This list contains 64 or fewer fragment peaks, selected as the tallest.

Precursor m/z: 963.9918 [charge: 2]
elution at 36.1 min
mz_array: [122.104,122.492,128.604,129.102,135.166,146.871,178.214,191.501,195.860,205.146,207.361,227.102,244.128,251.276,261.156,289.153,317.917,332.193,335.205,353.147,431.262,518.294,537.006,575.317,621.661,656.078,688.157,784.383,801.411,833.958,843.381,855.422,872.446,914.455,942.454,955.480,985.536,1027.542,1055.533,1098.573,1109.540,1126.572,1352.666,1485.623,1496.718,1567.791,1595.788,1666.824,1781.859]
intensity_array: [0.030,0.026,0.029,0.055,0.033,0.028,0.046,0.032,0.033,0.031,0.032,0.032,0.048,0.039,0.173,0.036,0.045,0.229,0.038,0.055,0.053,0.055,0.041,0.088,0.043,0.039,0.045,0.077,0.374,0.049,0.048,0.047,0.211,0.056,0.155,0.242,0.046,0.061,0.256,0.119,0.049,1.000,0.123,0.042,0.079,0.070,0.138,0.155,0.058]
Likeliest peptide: RFM(+31.99)QTFVLAPEGSVANK
Assignment confidence: high
PTMs: dioxidation on M3
Monoisotopic mass: 1925.9669 Da
Explained intensity: 83%
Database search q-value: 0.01
Identified fragments: 129.10 is y1-H2O, 227.10 is internal PE, 244.13 is y2-NH3, 261.16 is y2, 332.19 is y3, 431.26 is y4, 518.29 is y5, 575.32 is y6, 784.38 is y8-NH3, 801.41 is y8, 843.38 is b6, 855.42 is y9-NH3, 872.45 is y9, 914.46 is a7, 942.45 is b7, 955.48 is p-NH3 2+, 985.54 is y10, 1027.54 is a8, 1055.53 is b8, 1098.57 is a9, 1109.54 is b9-NH3, 1126.57 is b9, 1352.67 is b11, 1496.72 is b13, 1567.79 is a14, 1595.79 is b14, 1666.82 is b15

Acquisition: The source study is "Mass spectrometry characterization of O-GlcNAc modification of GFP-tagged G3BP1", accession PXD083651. Species in the dataset: Homo sapiens and Rattus norvegicus. Digestion was done with trypsin. Tandem mass spectra were obtained on Orbitrap Fusion Lumos by means of HCD fragmentation.